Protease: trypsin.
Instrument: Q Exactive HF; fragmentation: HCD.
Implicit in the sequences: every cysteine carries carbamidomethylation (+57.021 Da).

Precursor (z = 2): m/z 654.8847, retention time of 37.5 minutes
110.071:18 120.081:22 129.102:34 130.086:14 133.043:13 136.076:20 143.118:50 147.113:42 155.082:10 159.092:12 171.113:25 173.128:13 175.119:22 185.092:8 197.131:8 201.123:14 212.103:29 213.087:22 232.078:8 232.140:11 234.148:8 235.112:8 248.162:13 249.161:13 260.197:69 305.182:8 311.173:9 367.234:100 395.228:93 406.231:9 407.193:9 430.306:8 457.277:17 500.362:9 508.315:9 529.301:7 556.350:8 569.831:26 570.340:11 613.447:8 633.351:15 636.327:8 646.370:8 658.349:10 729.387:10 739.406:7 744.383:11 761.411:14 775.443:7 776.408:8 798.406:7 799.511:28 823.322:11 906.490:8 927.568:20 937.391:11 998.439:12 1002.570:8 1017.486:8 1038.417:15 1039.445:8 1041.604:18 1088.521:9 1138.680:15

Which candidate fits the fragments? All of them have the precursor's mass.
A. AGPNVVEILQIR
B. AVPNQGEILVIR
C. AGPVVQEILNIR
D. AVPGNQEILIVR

Best fit: B
Looking at matched b and y ions, we get 1 for A, 9 for B, 1 for C and 7 for D.

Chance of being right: 99%
Ions assigned: 143.118 -> a2, 171.113 -> b2, 175.119 -> y1, 311.173 -> int. VPN, 500.362 -> y4, 569.831 -> y10++, 613.447 -> y5, 646.370 -> precursor-NH3++, 799.511 -> y7, 927.568 -> y8, 1041.604 -> y9, 1138.680 -> y10